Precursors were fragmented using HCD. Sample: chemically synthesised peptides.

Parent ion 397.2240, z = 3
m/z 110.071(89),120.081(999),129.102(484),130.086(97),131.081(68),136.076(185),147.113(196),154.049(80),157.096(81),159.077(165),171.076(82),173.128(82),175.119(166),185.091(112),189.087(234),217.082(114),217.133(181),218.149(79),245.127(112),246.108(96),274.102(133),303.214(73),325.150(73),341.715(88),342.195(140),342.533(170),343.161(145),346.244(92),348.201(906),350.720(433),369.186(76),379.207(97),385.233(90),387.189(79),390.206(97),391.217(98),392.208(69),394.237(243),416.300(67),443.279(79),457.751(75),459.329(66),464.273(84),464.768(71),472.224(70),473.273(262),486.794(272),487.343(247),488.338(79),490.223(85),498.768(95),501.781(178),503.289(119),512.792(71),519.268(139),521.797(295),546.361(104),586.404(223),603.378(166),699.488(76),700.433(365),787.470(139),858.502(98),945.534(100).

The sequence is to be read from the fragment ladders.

The precursor ion (m/z 397.2240, charge 3+) has a neutral mass of 1188.650 Da.

y series, C-terminal residue first, counted from water plus a proton (19.018):
y1 147.113: +128.095 = K
y2 218.149: +71.036 = A
y3 346.244: +128.095 = K
y4 459.329: +113.085 = L/I
y5 546.361: +87.032 = S
y6 603.378: +57.017 = G
y7 700.433: +97.055 = P
y8 787.470: +87.037 = S
y9 858.502: +71.032 = A
y10 945.534: +87.032 = S
Whole peptide (MH+) minus the last y ion: 244.12 = possibly F + P, or L/I + M

b series read N-terminus first; origin at a proton (1.007):
b2 245.127: +244.120 = possibly F + P, or L/I + M
b(n) 490.223: +245.096 = possibly M + N

These steps get as far as <gap 244.120>SASPGSLKAK, leaving the gaps open. L stands for leucine or isoleucine, which have the same mass.

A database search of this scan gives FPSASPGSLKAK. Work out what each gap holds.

244.120: FP, 244.121 by calculation
Its calculated mass is 1188.650 Da, and the precursor gives 1188.650.

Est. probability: 0.99
Assigned peaks: 147.113 = y1 | 218.149 = y2 | 346.244 = y3 | 459.329 = y4 | 546.361 = y5 | 603.378 = y6 | 700.433 = y7 | 350.720 = y7++ | 787.470 = y8 | 394.237 = y8++ | 858.502 = y9 | 945.534 = y10 | 473.273 = y10++ | 521.797 = y11++ | 348.201 = y11+++ | 245.127 = b2 | 490.223 = b5 | 129.102 = y1-H2O | 130.086 = y1-NH3 | 341.715 = y7-H2O++ | 385.233 = y8-H2O++ | 512.792 = y11-H2O++ | 472.224 = b5-H2O | 217.133 = a2 | 391.217 = prec-H2O+++ | 131.081 = int(SA-CO) | 157.096 = int(PS-CO) | 159.077 = int(SA) | 185.091 = int(PS) | 246.108 = int(SAS) | 343.161 = int(PSAS) | 120.081 = imm F